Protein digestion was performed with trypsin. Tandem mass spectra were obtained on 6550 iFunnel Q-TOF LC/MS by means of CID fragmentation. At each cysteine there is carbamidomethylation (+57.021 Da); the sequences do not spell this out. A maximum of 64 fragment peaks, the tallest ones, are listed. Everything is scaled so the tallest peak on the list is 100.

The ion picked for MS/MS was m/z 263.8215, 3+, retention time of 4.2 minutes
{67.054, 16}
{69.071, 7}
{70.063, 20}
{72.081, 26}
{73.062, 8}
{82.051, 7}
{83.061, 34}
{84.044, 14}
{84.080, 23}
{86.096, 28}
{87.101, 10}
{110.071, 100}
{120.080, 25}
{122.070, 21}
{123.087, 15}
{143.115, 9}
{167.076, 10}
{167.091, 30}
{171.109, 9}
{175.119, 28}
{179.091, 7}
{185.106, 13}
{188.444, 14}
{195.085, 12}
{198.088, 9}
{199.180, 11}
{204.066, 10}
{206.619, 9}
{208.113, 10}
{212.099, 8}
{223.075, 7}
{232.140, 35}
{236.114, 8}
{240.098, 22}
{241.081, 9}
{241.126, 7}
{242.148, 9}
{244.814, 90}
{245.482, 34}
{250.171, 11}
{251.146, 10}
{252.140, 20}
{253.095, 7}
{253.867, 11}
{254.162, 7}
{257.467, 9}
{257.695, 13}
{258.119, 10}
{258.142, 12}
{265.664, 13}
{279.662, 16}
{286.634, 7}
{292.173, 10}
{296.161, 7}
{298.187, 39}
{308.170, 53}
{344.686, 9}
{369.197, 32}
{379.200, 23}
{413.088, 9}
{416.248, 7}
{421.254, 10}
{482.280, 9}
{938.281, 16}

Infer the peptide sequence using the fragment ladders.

The neutral mass calculated from the precursor m/z 263.8215 and charge 3+ is 788.443 Da.

y series | from C-terminus | start H2O + H+ (19.018):
y1 175.119: +156.101 = R
y2 232.140: +57.021 = G
y3 369.197: +137.057 = H
y4 482.280: +113.083 = L/I
Last y ion to whole peptide (MH+): 307.17 = residues not identified by this step

We read the b series from the N-terminus, starting from a proton (1.007):
b2 195.085: +194.078 = a gap consistent with G + H
b3 308.170: +113.085 = L/I
b4 421.254: +113.084 = L/I
End of the b ladder to MH+ - H2O: 350.19 = residues not identified by this step

These steps get as far as [194.078 Da]LLHGR, leaving the gaps open. Leu and Ile weigh the same, so both are written L.

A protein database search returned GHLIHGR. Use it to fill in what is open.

194.078: GH, 194.080 by calculation
Total: 788.441 Da calculated, 788.443 Da from the precursor.

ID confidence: firm, 98%
Labelled peaks: immonium H at 110.07, y6+++ at 244.81, b3 at 308.17, y5++ at 298.19, y2 at 232.14, y3 at 369.20, a2 at 167.09, immonium L/I at 86.10, y1 at 175.12, b5++ at 279.66, y3++ at 185.11, p-NH3+++ at 258.14, b2 at 195.09, b4 at 421.25, y4 at 482.28